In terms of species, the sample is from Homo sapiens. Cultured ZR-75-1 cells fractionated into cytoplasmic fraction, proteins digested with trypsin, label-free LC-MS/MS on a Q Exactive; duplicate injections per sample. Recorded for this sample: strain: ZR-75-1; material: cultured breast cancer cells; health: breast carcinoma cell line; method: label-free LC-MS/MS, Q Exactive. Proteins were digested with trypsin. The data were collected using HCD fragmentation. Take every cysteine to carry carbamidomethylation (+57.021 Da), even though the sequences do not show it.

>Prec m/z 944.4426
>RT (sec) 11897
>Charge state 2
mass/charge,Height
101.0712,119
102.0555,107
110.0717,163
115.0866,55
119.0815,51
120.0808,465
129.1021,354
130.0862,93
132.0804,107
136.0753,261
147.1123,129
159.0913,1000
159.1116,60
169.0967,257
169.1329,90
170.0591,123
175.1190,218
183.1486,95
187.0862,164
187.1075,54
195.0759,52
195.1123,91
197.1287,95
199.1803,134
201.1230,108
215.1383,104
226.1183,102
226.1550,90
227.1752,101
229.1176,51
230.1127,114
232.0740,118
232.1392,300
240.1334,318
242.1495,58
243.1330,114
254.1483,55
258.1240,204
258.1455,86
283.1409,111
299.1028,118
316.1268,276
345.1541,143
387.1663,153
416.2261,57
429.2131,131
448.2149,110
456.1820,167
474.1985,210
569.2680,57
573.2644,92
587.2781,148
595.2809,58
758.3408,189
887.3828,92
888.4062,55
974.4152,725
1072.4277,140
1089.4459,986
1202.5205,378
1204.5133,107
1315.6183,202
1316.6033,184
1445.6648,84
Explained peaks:
175.1190  y1
232.1392  y2
448.2149  y4
595.2809  y5
758.3408  y6
887.3828  y7
974.4152  y8
1089.4459  y9
1202.5205  y10
1315.6183  y11
187.1075  b2
258.1455  b3
573.2644  b5
1072.4277  y9-NH3
169.0967  b2-H2O
240.1334  b3-H2O
159.1116  a2
199.1803  internal-LI-CO
201.1230  internal-IN[Deamidated]-CO
215.1383  internal-EL-CO
227.1752  internal-LI
229.1176  internal-IN[Deamidated]
243.1330  internal-EL
258.1240  internal-AW
316.1268  internal-WE
345.1541  internal-SAW
387.1663  internal-AWE
429.2131  internal-WEL
474.1985  internal-SAWE
102.0555  Imm-E
120.0808  Imm-F
136.0753  Imm-Y
159.0913  Imm-W
Match: VSAWELIN[Deamidated]SEYFSEGR 0.99
Molecular formula: C85H122N20O29
Calculated monoisotopic mass: 1886.8687 Da
Precursor mass error: +1.1 ppm
Explained intensity: 70%
Backbone bonds with an ion: 12 of 15
Neutral mass: 1886.871 Da
Order not shown by the fragments: V1-S2, W4-E5, S13-E14